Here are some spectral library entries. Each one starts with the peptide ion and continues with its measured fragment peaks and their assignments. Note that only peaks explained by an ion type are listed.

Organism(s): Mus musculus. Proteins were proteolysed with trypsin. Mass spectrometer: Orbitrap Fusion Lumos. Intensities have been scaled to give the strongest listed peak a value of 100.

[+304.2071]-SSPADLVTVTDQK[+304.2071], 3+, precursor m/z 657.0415
173.128	7	int VT-CO
183.112	3	int VT-H2O
201.123	8	int VT
284.124	10	int PAD
305.214	7	tag ion
392.246	5	b_1
429.237	2	int DLVT
451.319	24	y_1
461.267	5	b_2-H2O
479.278	21	b_2
562.351	11	y_2-NH3
579.378	14	y_2
647.367	11	b_4
694.404	11	y_3
762.394	100	b_5
777.444	2	y_4-H2O
795.451	17	y_4
847.482	2	a_6
875.477	36	b_6
894.518	5	y_5
974.546	4	b_7
995.566	5	y_6
1057.582	7	b_8-H2O
Probability: 99%

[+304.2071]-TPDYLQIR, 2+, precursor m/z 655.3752
136.075	17	imm(Y)
158.092	10	y_1-NH3
175.119	32	y_1
271.175	8	y_2-NH3
288.202	7	y_2
305.214	21	tag ion
376.150	25	int PDY
378.267	6	a_1
399.234	6	y_3-NH3
405.213	7	int YLQ
406.262	22	b_1
489.234	12	int PDYL
529.345	6	y_4
617.292	13	int PDYLQ
618.341	31	b_3
692.408	100	y_5
781.404	26	b_4
887.460	6	y_7-NH3
894.488	9	b_5
904.487	25	y_7
Probability: 99%

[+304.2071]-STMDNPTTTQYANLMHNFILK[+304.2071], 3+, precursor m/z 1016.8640
110.071	22	imm(H)
136.075	7	imm(Y)
230.113	7	int TQ
252.108	15	int HN
269.106	8	int MH
305.213	14	tag ion
313.150	6	int NPT
349.151	7	int YAN
392.246	14	b_1
399.176	8	int HNF
451.319	46	y_1
493.293	11	b_2
512.260	9	int HNFI
529.261	5	int PTTTQ
564.403	48	y_2
596.338	5	a_3
624.334	19	b_3
677.488	19	y_3
739.360	60	b_4
824.555	19	y_4
825.410	7	a_5
836.378	6	b_5-NH3
853.402	100	b_5
938.597	14	y_5
1051.501	18	b_7
1075.657	13	y_6
1134.540	28	b_8-H2O
1152.551	13	b_8
1206.692	6	y_7
1235.592	12	b_9-H2O
Probability: 99%

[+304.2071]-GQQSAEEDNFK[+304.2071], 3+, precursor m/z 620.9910
120.080	12	imm(F)
201.087	10	int AE
305.214	39	tag ion
362.236	40	b_1
451.319	100	y_1
462.299	9	a_2
490.294	67	b_2
590.357	9	a_3
598.388	27	y_2
618.353	37	b_3
677.389	9	a_4
687.374	26	b_4-H2O
695.404	8	y_3-NH3
705.385	32	b_4
712.430	9	y_3
776.421	19	b_5
810.430	7	y_4-NH3
827.457	7	y_4
905.464	9	b_6
Probability: 99%